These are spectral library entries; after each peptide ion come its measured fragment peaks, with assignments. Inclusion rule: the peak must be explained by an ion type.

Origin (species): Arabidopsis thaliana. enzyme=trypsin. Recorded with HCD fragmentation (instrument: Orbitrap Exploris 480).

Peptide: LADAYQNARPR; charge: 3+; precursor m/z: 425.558
136.075 , 0.97 Y immonium
157.133 , 0.64 a2
158.092 , 0.16 y1-NH3
175.118 , 0.73 y1
185.128 , 0.24 b2
452.743 , 0.18 y7²⁺
488.259 , 0.82 y8²⁺
545.772 , 0.84 y9²⁺
581.290 , 1.00 y10²⁺
596.325 , 0.18 y5-NH3
613.354 , 0.12 y5
Match confidence: 99%

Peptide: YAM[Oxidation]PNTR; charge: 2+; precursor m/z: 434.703
136.076 , 1.00 Y immonium
158.093 , 0.11 y1-NH3
175.120 , 0.23 y1
207.113 , 0.40 a2
235.108 , 0.17 b2
318.145 , 0.08 b3-CH4SO
382.147 , 0.08 b3
402.704 , 0.09 prec-CH4SO²⁺
470.239 , 0.07 y4-NH3
487.263 , 0.91 y4
570.302 , 0.23 y5-CH4SO
634.297 , 0.20 y5
641.337 , 0.17 y6-CH4SO
705.335 , 0.13 y6
Match confidence: 95%

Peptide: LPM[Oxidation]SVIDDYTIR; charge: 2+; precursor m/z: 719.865
136.076 , 0.43 Y immonium
175.119 , 0.60 y1
183.149 , 0.52 a2
211.144 , 0.32 b2
431.194 , 0.18 PM[Oxidation]SV internal
552.313 , 0.41 y4
631.326 , 0.36 y11-CH4SO²⁺
654.322 , 0.13 y11-H2O²⁺
663.325 , 0.69 y11²⁺
667.342 , 0.38 y5
687.870 , 0.14 prec-CH4SO²⁺
782.369 , 0.51 y6
895.451 , 1.00 y7
994.523 , 0.36 y8
1081.554 , 0.97 y9
1164.583 , 0.52 y10-CH4SO
1165.580 , 0.60 y10-CH4SO+i
1228.587 , 0.22 y10
Match confidence: 99%

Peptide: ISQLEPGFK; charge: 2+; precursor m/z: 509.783
120.081 , 0.66 F immonium
129.102 , 1.00 y1-H2O
130.086 , 0.29 y1-NH3
147.113 , 0.46 y1
173.129 , 0.29 a2
183.112 , 0.11 b2-H2O
201.122 , 0.30 b2
400.720 , 0.14 y7-H2O²⁺
448.257 , 0.72 y4
559.286 , 0.12 y5-H2O
577.295 , 0.09 y5
690.385 , 0.28 y6
801.421 , 0.09 y7-NH3
818.427 , 0.13 y7
905.471 , 0.34 y8
Match confidence: 99%

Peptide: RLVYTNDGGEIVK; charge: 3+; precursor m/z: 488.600
129.102 , 0.39 y1-H2O
130.086 , 0.22 y1-NH3
136.076 , 1.00 Y immonium
147.113 , 0.36 y1
159.076 , 0.04 GE-CO internal
187.071 , 0.05 GE internal
230.077 , 0.08 ND internal
237.122 , 0.04 YT-CO internal
244.092 , 0.09 GGE internal
246.181 , 0.17 y2
265.118 , 0.06 YT internal
270.193 , 0.13 b2
300.155 , 0.04 GEI internal
331.127 , 0.05 TND internal
341.265 , 0.22 a3
357.177 , 0.06 GGEI internal
359.119 , 0.07 DGGE internal
359.264 , 0.11 y3
369.261 , 0.75 b3
504.330 , 0.27 a4
532.324 , 0.58 b4
545.334 , 0.14 y5
602.351 , 0.25 y6
605.376 , 0.06 a5
615.357 , 0.15 b5-H2O
633.372 , 0.15 b5
717.376 , 0.20 y7
747.408 , 0.10 b6
814.394 , 0.08 y8-NH3
831.424 , 0.12 y8
Match confidence: 99%